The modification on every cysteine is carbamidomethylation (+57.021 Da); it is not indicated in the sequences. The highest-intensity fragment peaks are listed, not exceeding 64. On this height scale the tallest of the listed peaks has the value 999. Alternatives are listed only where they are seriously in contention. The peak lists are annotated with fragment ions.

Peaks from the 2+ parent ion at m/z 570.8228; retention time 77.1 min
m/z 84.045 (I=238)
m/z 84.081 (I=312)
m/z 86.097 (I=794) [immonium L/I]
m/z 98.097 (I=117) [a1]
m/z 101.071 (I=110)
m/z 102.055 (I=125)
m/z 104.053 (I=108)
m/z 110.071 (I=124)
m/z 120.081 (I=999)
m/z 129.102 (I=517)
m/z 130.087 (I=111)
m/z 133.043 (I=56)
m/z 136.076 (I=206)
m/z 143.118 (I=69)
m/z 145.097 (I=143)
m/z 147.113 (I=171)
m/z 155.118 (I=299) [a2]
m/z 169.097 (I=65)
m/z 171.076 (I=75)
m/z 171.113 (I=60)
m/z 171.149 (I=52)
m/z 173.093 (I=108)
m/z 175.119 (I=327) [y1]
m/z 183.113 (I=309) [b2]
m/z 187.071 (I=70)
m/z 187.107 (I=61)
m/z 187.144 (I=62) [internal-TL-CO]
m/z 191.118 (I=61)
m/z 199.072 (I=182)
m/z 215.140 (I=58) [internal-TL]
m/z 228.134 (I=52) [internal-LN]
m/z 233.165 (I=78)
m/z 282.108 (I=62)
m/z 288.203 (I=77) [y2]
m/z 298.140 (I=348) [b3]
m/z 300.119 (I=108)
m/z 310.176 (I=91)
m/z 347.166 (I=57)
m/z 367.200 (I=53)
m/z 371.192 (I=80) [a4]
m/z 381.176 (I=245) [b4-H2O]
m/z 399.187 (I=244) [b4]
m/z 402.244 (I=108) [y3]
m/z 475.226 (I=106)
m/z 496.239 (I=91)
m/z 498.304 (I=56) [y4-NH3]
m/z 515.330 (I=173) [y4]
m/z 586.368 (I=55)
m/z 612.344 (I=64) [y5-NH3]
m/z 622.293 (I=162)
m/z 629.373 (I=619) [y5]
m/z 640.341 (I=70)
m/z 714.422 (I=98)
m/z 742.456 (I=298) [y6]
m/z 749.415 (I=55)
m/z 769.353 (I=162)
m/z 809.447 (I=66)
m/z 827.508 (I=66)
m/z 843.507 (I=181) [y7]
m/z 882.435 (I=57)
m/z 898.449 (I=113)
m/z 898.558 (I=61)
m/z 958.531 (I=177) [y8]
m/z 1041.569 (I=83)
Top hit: [+26.0157]-VGDTLNLNLR 0.80
Neutral mass: 1139.631 Da

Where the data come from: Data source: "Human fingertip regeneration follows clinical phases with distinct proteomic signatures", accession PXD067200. Species of origin: Homo sapiens. Sample details: material: wound fluid; clinical group: fingertip amputation wound; treatment: silicone finger cap. The protein sample was treated with trypsin for digestion. MS instrument: Q Exactive HF.